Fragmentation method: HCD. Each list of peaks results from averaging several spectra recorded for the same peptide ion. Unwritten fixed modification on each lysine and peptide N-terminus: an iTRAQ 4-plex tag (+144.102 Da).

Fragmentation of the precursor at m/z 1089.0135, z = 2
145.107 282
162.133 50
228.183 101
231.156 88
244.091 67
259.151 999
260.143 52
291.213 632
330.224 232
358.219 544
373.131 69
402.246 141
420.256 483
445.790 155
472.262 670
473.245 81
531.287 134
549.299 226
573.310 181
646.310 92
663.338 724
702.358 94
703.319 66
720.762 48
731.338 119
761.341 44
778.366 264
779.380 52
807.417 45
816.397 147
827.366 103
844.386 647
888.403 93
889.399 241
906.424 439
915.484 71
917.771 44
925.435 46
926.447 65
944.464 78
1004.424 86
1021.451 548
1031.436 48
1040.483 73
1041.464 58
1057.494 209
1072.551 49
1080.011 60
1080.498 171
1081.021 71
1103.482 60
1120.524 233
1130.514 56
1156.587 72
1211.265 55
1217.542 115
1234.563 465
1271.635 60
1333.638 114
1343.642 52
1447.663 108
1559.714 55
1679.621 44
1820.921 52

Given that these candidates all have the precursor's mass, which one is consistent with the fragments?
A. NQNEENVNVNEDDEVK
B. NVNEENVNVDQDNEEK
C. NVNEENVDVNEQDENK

B, peptide NVNEENVNVDQDNEEK.

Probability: 0.99
Peak assignments: 145.107 = whole tag, 231.156 = a1, 244.091 = int NE, 259.151 = b1, 291.213 = y1, 330.224 = a2, 358.219 = b2, 373.131 = int NEE, 402.246 = y2-H2O, 420.256 = y2, 472.262 = b3, 531.287 = y3-H2O, 549.299 = y3, 646.310 = y4-NH3, 663.338 = y4, 761.341 = y5-NH3, 778.366 = y5, 779.380 = y5 iso1, 816.397 = a6, 827.366 = b6-NH3, 844.386 = b6, 888.403 = y6-H2O, 889.399 = y6-NH3, 906.424 = y6, 925.435 = b7-H2O, 1004.424 = y7-NH3, 1021.451 = y7, 1040.483 = b8-NH3, 1057.494 = b8, 1080.011 = p-H2O²⁺, 1080.498 = p-NH3²⁺, 1103.482 = y8-NH3, 1120.524 = y8, 1217.542 = y9-NH3, 1234.563 = y9, 1333.638 = y10, 1447.663 = y11